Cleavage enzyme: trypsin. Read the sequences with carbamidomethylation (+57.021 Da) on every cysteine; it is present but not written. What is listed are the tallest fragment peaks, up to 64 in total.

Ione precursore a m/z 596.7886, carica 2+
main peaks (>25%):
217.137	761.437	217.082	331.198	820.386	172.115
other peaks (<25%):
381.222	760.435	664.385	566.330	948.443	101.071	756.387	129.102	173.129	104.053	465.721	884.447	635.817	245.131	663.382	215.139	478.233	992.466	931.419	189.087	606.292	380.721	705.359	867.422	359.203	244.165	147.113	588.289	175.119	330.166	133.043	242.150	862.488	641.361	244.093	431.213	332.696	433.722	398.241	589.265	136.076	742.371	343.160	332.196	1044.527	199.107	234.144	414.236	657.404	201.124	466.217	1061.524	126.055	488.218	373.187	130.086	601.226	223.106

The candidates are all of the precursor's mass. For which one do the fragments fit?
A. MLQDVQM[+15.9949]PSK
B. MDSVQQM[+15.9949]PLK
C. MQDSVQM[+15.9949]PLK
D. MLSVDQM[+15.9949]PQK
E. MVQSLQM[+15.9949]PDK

Answer: A (MLQDVQM[+15.9949]PSK).

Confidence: firm, 99%
Fragment ions: 147.11 -> y1 | 234.14 -> y2 | 331.20 -> y3 | 478.23 -> y4 | 606.29 -> y5 | 705.36 -> y6 | 820.39 -> y7 | 948.44 -> y8 | 1061.52 -> y9 | 245.13 -> b2 | 373.19 -> b3 | 488.22 -> b4 | 129.10 -> y1-H2O | 130.09 -> y1-NH3 | 414.24 -> y4-CH4SO | 589.27 -> y5-NH3 | 641.36 -> y6-CH4SO | 756.39 -> y7-CH4SO | 884.45 -> y8-CH4SO | 931.42 -> y8-NH3 | 465.72 -> y8-H2O++ | 466.22 -> y8-NH3++ | 217.14 -> a2 | 343.16 -> QDV internal | 101.07 -> imm(Q) | 104.05 -> imm(M)
Likely interfering peptide: SEITPPPPQPK/2 at m/z 595.82, with 217.08 -> b2 | 244.17 -> y2 | 330.17 -> b3 | 431.21 -> b4 | 566.33 -> y5 | 663.38 -> y6 | 760.44 -> y7